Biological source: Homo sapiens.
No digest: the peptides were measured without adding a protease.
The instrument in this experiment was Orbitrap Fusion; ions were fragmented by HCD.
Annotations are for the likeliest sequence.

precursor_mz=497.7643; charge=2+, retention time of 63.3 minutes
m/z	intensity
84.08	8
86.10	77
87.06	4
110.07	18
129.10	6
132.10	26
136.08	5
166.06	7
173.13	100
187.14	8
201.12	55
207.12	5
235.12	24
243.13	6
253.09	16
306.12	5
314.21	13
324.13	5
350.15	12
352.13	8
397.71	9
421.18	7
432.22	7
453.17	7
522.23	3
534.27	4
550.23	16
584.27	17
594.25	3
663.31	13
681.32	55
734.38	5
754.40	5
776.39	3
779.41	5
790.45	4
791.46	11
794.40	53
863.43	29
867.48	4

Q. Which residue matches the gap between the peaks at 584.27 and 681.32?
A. Subtraction gives 97.05, which matches the residue mass of proline (P) (97.05).

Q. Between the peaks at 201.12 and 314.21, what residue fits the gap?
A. The residue matching the gap of 113.09 is leucine or isoleucine (L/I), residue mass 113.08.

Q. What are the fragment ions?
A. 132.10 y1 +L | 584.27 y5 | 681.32 y6 +P | 794.40 y7 +L | 397.71 y7^2 | 201.12 b2 +SL | 314.21 b3 +L | 734.38 b7 | 863.43 b8 +E | 432.22 b8^2 | 243.13 y2-H2O | 663.31 y6-H2O | 776.39 y7-H2O | 173.13 a2 | 207.12 int. PH-CO | 235.12 int. PH | 253.09 int. HD | 324.13 int. HDA | 350.15 int. PHD | 421.18 int. PHDA | 453.17 int. HDAE | 550.23 int. PHDAE | 86.10 L/I immonium | 110.07 H immonium

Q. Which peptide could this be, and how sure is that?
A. SLLPHDAEL [high, 99%]